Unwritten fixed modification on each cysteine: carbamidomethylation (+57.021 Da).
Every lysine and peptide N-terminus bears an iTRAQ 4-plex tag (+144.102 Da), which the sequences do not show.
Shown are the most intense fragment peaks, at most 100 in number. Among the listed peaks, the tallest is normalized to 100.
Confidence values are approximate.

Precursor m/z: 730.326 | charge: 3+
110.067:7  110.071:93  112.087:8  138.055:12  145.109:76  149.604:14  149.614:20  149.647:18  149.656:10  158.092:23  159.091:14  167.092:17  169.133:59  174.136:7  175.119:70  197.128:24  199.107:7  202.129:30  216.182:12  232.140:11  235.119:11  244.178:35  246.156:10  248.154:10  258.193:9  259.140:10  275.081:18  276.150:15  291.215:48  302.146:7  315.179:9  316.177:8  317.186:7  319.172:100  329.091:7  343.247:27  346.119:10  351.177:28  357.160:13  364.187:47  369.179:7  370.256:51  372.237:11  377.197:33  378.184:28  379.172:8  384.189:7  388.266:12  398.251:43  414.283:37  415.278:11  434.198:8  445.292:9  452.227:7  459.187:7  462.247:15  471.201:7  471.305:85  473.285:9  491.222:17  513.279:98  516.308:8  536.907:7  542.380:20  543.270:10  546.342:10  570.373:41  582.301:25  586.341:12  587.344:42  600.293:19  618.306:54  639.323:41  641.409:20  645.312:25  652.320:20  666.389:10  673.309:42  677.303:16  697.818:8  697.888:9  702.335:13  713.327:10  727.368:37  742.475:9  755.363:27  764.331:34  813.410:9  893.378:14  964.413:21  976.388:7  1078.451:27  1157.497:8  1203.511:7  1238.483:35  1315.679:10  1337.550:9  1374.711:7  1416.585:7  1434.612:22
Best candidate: MTPSGHPVCNAESWGDSGR (confidence 0.99)
Molecular formula: C87[13C]3H137N28[15N]O31S2; Calculated monoisotopic mass: 2187.9548 Da; Bond coverage: 16 of 18; Protein match: IQ domain-containing protein N (Iqcn, A0A1D5RMD1); Location: 892-910; Organism: Mus musculus; Observed mass: 2187.956 Da
Fragment ions:
ion	m/z
H immonium	110.071
R-NH3 immonium	112.087
intact tag	145.109
y1-NH3	158.092
W immonium	159.091
y1	175.119
y2	232.140
a1	248.154
b1	276.150
y3-NH3	302.146
y3	319.172
internal CNA	346.119
internal PVC	357.160
b6-H2O^2+	369.179
b2	377.197
b6^2+	378.184
internal PSGH	379.172
y4	434.198
internal PVCN	471.201
y5	491.222
b4-H2O	543.270
b5-H2O	600.293
b5	618.306
y6	677.303
b12^2+	713.327
a6	727.368
b6	755.363
y7	764.331
y8	893.378
y9	964.413
y10	1078.451
y11	1238.483
y12	1337.550
y13-H2O	1416.585
y13	1434.612

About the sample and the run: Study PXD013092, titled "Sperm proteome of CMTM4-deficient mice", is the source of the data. Source species: Mus musculus. Conditions of this sample: material: sperm; itraq mix: Cmtm4 knockout and wild type. Enzyme used for proteolysis: trypsin. The instrument used was Q Exactive.